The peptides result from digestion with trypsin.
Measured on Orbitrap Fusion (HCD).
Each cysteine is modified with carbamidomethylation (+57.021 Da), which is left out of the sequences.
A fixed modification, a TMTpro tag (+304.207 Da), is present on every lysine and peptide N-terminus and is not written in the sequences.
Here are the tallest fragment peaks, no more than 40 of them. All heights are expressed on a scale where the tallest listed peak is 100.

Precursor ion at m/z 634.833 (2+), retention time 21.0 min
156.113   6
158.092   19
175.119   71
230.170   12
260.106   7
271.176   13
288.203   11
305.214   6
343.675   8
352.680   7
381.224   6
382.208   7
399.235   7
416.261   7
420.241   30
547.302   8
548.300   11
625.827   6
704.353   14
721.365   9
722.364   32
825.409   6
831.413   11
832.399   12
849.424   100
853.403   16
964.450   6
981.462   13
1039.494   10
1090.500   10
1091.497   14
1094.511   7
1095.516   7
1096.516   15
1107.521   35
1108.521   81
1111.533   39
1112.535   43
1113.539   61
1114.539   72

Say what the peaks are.
y7 849.42
y1 175.12
b4 722.36
b1 420.24
y1-NH3 158.09
b5 853.40
b4-H2O 704.35
b6 981.46
y2-NH3 271.18
y7-NH3 832.40
b2 548.30
y2 288.20
y7-H2O 831.41
y6 721.37
y4 547.30
internal MQ 260.11
y3 416.26
y3-NH3 399.24
precursor-H2O++ 625.83
a5 825.41
cleaved tag 305.21

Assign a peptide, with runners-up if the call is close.
- DQSSMQLR (99%)

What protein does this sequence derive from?
Phospholipid-transporting ATPase (Atp9a, A0A8I6GI47), residues 578 to 585; it is shared, with other genes numbering 1.

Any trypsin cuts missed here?
Count: 0.

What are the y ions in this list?
y1, y2, y3, y4, y6 and y7.